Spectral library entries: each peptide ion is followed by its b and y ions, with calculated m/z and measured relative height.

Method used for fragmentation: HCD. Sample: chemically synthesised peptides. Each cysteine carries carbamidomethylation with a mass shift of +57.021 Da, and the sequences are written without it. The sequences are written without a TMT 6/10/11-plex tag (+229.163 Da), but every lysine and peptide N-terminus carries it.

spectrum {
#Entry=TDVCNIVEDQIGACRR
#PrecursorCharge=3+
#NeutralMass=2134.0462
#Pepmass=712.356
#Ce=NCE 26
mass | Rel. Int. | annotation
---: | ---: | ---:
430.730 | 100 | y7++
1275.609 | 40 | b9+
845.412 | 31 | y14++
819.387 | 25 | b5+
446.245 | 18 | b2+
602.299 | 17 | y10++
932.471 | 17 | b6+
488.243 | 14 | y8++
175.119 | 13 | y1+
980.975 | 10 | b15++
705.344 | 8 | b4+
1160.582 | 8 | b8+
545.313 | 6 | b3+
860.452 | 6 | y7+
331.218 | 5 | b1+
902.925 | 5 | y15++
366.700 | 4 | y6++
}

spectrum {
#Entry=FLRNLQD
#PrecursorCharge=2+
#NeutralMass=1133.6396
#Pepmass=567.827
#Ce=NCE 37
mass | Rel. Int. | annotation
---: | ---: | ---:
501.308 | 100 | b6++
380.737 | 42 | b4++
490.323 | 42 | b2+
377.239 | 38 | b1+
437.279 | 31 | b5++
262.103 | 27 | y2+
758.416 | 18 | y6+
645.331 | 12 | y5+
134.045 | 8 | y1+
}

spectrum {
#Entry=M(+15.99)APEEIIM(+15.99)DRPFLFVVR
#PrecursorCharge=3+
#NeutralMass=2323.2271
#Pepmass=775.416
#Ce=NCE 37
mass | Rel. Int. | annotation
---: | ---: | ---:
517.319 | 100 | y8++
175.119 | 91 | y1+
877.529 | 79 | y7+
803.381 | 25 | b5+
377.206 | 19 | b1+
574.832 | 19 | y9++
448.243 | 15 | b2+
916.465 | 15 | b6+
939.003 | 15 | y15++
974.522 | 15 | y16++
520.324 | 9 | y4+
761.434 | 9 | y12++
976.497 | 9 | b14++
1033.630 | 9 | y8+
274.187 | 8 | y2+
439.268 | 8 | y7++
633.408 | 8 | y5+
674.338 | 8 | b4+
825.955 | 8 | y13++
902.962 | 8 | b13++
1029.549 | 8 | b7+
780.477 | 6 | y6+
846.420 | 6 | b12++
373.256 | 4 | y3+
1026.031 | 4 | b15++
545.295 | 2 | b3+
}

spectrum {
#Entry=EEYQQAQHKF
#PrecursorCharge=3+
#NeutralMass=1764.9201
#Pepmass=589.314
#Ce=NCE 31
mass | Rel. Int. | annotation
---: | ---: | ---:
660.403 | 100 | y3+
523.344 | 78 | y2+
779.377 | 76 | b4+
651.319 | 60 | b3+
907.436 | 44 | b5+
978.473 | 44 | b6+
1106.532 | 43 | b7+
488.255 | 36 | b2+
788.462 | 36 | y4+
330.705 | 35 | y3++
859.499 | 29 | y5+
622.299 | 15 | b8++
430.253 | 9 | y5++
987.557 | 7 | y6+
359.213 | 5 | b1+
394.734 | 4 | y4++
494.282 | 4 | y6++
639.843 | 4 | y8++
166.086 | 3 | y1+
704.365 | 3 | y9++
}

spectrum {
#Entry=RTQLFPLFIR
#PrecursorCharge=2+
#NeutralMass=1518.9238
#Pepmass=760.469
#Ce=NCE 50
mass | Rel. Int. | annotation
---: | ---: | ---:
175.119 | 100 | y1+
487.319 | 17 | b2+
438.269 | 16 | b5++
386.271 | 15 | b1+
615.378 | 13 | b3+
728.462 | 12 | b4+
875.530 | 11 | b5+
486.795 | 10 | b6++
288.203 | 9 | y2+
645.408 | 9 | y5+
435.271 | 8 | y3+
792.477 | 6 | y6+
543.337 | 5 | b7++
1134.667 | 4 | y9+
}

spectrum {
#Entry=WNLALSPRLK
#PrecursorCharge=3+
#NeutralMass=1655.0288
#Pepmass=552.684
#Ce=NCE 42
mass | Rel. Int. | annotation
---: | ---: | ---:
714.414 | 100 | b4+
530.292 | 81 | b2+
643.377 | 68 | b3+
376.276 | 66 | y1+
489.360 | 61 | y2+
620.901 | 42 | y9++
416.250 | 28 | b1+
827.498 | 26 | b5+
371.760 | 24 | y4++
1013.667 | 17 | y7+
507.337 | 14 | y7++
563.879 | 14 | y8++
584.345 | 14 | b8++
942.630 | 13 | y6+
829.546 | 12 | y5+
914.530 | 10 | b6+
1240.794 | 8 | y9+
415.276 | 7 | y5++
471.819 | 7 | y6++
1126.751 | 6 | y8+
}

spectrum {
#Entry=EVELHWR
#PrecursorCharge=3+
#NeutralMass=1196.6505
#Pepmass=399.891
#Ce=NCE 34
mass | Rel. Int. | annotation
---: | ---: | ---:
587.324 | 100 | b3+
361.198 | 86 | y2+
249.632 | 68 | y3++
458.281 | 62 | b2+
498.257 | 58 | y3+
359.213 | 54 | b1+
175.119 | 34 | y1+
700.408 | 16 | b4+
611.341 | 14 | y4+
306.174 | 7 | y4++
740.384 | 6 | y5+
839.452 | 3 | y6+
420.230 | 2 | y6++
}

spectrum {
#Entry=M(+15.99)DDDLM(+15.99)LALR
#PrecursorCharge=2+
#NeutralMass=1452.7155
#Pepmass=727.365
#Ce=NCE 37
mass | Rel. Int. | annotation
---: | ---: | ---:
175.119 | 100 | y1+
722.286 | 31 | b4+
835.370 | 24 | b5+
472.324 | 18 | y4+
732.444 | 15 | y6+
359.240 | 12 | y3+
982.406 | 11 | b6+
288.203 | 10 | y2+
847.471 | 7 | y7+
607.260 | 6 | b3+
1077.525 | 6 | y9+
377.206 | 5 | b1+
962.498 | 5 | y8+
492.233 | 4 | b2+
1166.527 | 3 | b8+
619.360 | 2 | y5+
1095.490 | 2 | b7+
}

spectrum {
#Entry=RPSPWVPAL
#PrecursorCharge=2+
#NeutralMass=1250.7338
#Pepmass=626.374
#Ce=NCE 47
mass | Rel. Int. | annotation
---: | ---: | ---:
386.271 | 100 | b1+
427.248 | 84 | b5++
300.192 | 60 | y3+
334.208 | 51 | b4++
203.139 | 45 | y2+
853.488 | 45 | b5+
667.409 | 23 | b4+
132.102 | 16 | y1+
570.356 | 8 | b3+
476.782 | 7 | b6++
483.324 | 5 | b2+
952.557 | 4 | b6+
399.260 | 3 | y4+
}

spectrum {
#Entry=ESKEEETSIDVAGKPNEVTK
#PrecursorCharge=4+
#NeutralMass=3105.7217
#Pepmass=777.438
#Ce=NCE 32
mass | Rel. Int. | annotation
---: | ---: | ---:
803.914 | 100 | b10++
731.074 | 70 | b14+++
750.961 | 60 | y10++
808.475 | 60 | y11++
916.530 | 60 | y6+
701.427 | 50 | y9++
595.819 | 40 | b6++
665.908 | 40 | y8++
689.859 | 40 | b8++
646.343 | 30 | b7++
853.448 | 30 | b11++
908.533 | 30 | y13++
376.276 | 20 | y1+
466.776 | 20 | b4++
477.323 | 20 | y2+
531.298 | 20 | b5++
746.401 | 20 | b9++
865.017 | 20 | y12++
888.967 | 20 | b12++
959.057 | 20 | y14++
576.392 | 10 | y3+
844.453 | 10 | b17+++
1088.099 | 10 | y16++
1096.107 | 10 | b14++
}

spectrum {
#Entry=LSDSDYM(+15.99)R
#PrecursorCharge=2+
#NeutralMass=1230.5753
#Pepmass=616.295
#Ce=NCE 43
mass | Rel. Int. | annotation
---: | ---: | ---:
175.119 | 100 | y1+
747.372 | 90 | b5+
545.313 | 49 | b3+
343.254 | 40 | b1+
430.286 | 14 | b2+
910.436 | 11 | b6+
632.345 | 9 | b4+
485.218 | 6 | y3+
}